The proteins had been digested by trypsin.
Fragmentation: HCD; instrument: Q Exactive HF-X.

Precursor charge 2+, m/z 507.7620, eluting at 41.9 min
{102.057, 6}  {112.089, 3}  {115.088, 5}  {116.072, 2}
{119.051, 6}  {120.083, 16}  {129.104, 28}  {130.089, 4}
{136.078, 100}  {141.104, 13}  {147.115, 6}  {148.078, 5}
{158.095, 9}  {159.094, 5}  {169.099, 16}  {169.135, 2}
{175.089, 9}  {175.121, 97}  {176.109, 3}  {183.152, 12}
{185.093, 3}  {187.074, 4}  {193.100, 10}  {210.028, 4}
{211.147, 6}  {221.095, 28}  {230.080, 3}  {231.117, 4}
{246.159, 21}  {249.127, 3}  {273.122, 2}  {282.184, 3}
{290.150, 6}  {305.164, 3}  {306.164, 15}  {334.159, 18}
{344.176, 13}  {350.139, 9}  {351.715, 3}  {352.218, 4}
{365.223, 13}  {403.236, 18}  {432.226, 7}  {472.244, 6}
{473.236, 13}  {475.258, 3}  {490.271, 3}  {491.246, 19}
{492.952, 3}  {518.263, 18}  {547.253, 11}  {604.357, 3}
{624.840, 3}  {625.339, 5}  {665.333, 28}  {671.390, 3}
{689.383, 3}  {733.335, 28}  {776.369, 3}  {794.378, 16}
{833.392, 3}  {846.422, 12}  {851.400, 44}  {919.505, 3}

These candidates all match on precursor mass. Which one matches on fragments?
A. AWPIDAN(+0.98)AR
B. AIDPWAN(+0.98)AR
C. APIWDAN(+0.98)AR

Candidate C.

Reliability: confident
Peaks accounted for: 175.12 y1; 733.34 y6; 246.16 y2; 169.10 b2; 141.10 a2; 846.42 y7; 547.25 y5; 158.10 y1-NH3; 432.23 y4; 472.24 y8++; 159.09 imm W; 282.18 b3; 112.09 imm R-NH3